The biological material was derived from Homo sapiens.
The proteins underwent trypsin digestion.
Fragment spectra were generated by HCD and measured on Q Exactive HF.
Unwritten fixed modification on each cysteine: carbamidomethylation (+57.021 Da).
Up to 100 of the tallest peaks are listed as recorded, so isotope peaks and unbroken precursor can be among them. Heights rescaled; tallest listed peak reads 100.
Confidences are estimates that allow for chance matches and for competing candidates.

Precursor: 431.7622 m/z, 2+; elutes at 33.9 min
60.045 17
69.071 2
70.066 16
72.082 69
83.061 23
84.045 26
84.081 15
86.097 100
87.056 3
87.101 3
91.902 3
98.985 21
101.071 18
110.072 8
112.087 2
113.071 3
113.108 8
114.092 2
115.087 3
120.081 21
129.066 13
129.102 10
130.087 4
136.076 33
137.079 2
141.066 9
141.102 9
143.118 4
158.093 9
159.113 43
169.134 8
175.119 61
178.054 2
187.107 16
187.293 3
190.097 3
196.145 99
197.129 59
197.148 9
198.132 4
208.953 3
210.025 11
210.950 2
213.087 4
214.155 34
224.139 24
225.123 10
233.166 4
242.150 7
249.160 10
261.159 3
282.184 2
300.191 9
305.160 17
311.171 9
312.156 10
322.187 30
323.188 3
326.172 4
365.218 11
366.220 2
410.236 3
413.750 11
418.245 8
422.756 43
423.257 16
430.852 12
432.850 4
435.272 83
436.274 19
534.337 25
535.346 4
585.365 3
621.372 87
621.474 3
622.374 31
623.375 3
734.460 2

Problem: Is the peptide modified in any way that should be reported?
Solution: No, there is none to report.

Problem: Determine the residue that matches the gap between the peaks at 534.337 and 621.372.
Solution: The separation is 87.035, consistent with serine (S) at residue mass 87.032.

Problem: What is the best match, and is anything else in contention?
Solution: QLSVLFR [0.99]

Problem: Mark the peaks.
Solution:
175.119	y_1+ +R
322.187	y_2+ +F
435.272	y_3+ +L
534.337	y_4+ +V
621.372	y_5+ +S
734.460	y_6+ +L
242.150	b_2+ +QL
158.093	y_1-NH3+
305.160	y_2-NH3+
418.245	y_3-NH3+
224.139	b_2-H2O+
225.123	b_2-NH3+
311.171	b_3-H2O+
312.156	b_3-NH3+
410.236	b_4-H2O+
101.071	a_1+
214.155	a_2+
422.756	precursor-H2O++
159.113	int SV-CO
187.107	int SV
233.166	int LF-CO
261.159	int LF
300.191	int LSV
60.045	S immonium
72.082	V immonium
84.045	Q-NH3 immonium
86.097	L/I immonium
112.087	R-NH3 immonium
120.081	F immonium
87.101	L/I immonium isotope
323.188	y_2+ isotope
423.257	precursor-H2O++ isotope
436.274	y_3+ isotope
622.374	y_5+ isotope
623.375	y_5+ 2nd isotope

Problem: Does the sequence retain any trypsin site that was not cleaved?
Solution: There are none.

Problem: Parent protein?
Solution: Mediator of RNA polymerase II transcription subunit 30 (MED30, Q96HR3), residues 84 to 90.

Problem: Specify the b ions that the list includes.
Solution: b2.